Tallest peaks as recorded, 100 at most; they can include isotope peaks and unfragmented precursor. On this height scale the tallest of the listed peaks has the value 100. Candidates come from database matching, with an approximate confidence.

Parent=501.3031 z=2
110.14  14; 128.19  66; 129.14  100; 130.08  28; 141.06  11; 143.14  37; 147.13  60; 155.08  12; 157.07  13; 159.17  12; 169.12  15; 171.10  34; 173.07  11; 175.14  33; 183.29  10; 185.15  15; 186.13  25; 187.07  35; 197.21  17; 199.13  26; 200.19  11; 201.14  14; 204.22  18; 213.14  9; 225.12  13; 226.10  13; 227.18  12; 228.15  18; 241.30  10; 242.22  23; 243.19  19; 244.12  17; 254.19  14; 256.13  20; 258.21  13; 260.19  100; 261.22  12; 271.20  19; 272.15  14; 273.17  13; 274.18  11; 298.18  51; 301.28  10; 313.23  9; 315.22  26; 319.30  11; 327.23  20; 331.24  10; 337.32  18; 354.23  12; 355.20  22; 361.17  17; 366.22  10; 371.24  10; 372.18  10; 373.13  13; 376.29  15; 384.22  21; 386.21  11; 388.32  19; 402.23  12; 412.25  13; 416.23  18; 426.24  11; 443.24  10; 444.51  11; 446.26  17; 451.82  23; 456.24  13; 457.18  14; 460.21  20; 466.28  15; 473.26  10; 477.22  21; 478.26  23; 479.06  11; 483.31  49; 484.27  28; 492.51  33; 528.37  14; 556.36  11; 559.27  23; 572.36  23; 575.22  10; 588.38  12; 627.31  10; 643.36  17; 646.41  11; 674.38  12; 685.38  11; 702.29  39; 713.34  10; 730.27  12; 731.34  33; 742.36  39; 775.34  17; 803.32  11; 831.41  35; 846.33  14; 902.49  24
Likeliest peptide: KINSLDALK (0.99)
Modified residues: none
Chemical formula: C44H80N12O14
Calculated monoisotopic mass: 1000.5917 Da
Precursor error: -0.0 ppm
Cleavages seen: 7 of 8
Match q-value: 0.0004
Assignments:
| m/z | ion |
|---|---|
| 129.14 | y1-H2O |
| 147.13 | y1 |
| 225.12 | b2-NH3 |
| 242.22 | b2 |
| 260.19 | y2 |
| 313.23 | y3-H2O |
| 331.24 | y3 |
| 426.24 | b4-NH3 |
| 443.24 | b4 |
| 446.26 | y4 |
| 492.51 | parent-H2O++ |
| 556.36 | b5 |
| 559.27 | y5 |
| 646.41 | y6 |
| 742.36 | b7 |

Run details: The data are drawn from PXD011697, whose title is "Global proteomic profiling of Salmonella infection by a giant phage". In terms of species, the sample is from Salmonella phage SPN3US. Sample details: material: cells; medium: M9CA medium with glucose. Protease used: trypsin. The mass spectrometer used for acquisition was Orbitrap Fusion Lumos. Expect fragment mass errors of up to 0.5 m/z.